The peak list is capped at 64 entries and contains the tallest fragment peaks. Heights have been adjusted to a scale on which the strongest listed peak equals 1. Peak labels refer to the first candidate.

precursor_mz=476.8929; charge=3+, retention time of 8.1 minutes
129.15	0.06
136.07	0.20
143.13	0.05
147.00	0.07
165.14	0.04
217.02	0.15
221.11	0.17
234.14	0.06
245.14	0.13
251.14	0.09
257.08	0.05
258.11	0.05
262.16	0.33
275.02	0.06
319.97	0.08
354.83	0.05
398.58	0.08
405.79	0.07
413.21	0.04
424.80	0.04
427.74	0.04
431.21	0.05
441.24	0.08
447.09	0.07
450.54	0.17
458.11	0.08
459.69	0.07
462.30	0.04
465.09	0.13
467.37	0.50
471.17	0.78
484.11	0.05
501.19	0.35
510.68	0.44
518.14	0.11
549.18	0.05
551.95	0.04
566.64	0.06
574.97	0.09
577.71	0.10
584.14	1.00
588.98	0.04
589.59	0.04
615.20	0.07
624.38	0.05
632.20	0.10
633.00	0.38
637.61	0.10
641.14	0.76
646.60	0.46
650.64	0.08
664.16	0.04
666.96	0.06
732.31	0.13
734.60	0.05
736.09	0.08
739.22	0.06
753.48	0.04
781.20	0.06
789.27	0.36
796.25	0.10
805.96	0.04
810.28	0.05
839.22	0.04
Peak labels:
mz,ion
147.00,y1
245.14,b2-17
251.14,y4^2
257.08,y2-18
262.16,b2
275.02,y2
319.97,y5^2
398.58,y7^2
465.09,b8^2
467.37,y8^2
471.17,precursor-18^3
501.19,y4
510.68,y9^2
577.71,b10^2
584.14,y10^2
615.20,b5-18
632.20,y11-18^2
633.00,b5 or b11-18^2
641.14,y11^2
739.22,y6
796.25,y7
Top hit: FNFSHGTHPEQK
Est. probability: 0.99
Modified residues: none
Theoretical neutral mass: 1427.6582 Da
Precursor error: -0.9 ppm
Bond coverage: 10 of 11
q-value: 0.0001
Observed mass: 1427.657 Da
Stretches of unproven order: P9-E10

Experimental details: Proteolysis was carried out with trypsin. Acquisition details: instrument Orbitrap Fusion Lumos, fragmentation HCD. Low-resolution MS/MS; allow 0.5 m/z on fragment masses.